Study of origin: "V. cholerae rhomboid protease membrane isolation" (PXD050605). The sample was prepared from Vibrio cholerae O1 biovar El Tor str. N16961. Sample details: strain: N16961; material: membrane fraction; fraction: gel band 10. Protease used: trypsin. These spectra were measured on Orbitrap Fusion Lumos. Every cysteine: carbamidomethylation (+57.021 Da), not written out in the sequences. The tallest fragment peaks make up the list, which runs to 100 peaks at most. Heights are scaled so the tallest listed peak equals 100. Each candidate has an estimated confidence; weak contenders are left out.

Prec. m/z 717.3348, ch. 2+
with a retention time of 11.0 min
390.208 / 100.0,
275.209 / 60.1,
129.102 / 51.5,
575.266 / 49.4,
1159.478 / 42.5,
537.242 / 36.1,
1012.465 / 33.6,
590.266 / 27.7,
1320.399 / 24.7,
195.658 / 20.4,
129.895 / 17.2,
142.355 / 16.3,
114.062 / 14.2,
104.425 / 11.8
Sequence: VGQHDAYDSADKK
Match confidence: 90%
Mods: none; Chemical formula: C60H92N18O23; Error: -2.2 ppm; Cleavages seen: 4 of 12; Protein match: Porin, putative (VC_0972, Q9KTD0); Location: 326-338; Species: Vibrio cholerae; Precursor neutral mass: 1432.655 Da; Stretches of unproven order: V1-Q3, A6-D11
Peak annotations: 275.209 -> y2 | 1012.465 -> y9 | 575.266 -> y10(2+) | 537.242 -> b5 | 1159.478 -> b11 | 590.266 -> b6-H2O | 129.102 -> a2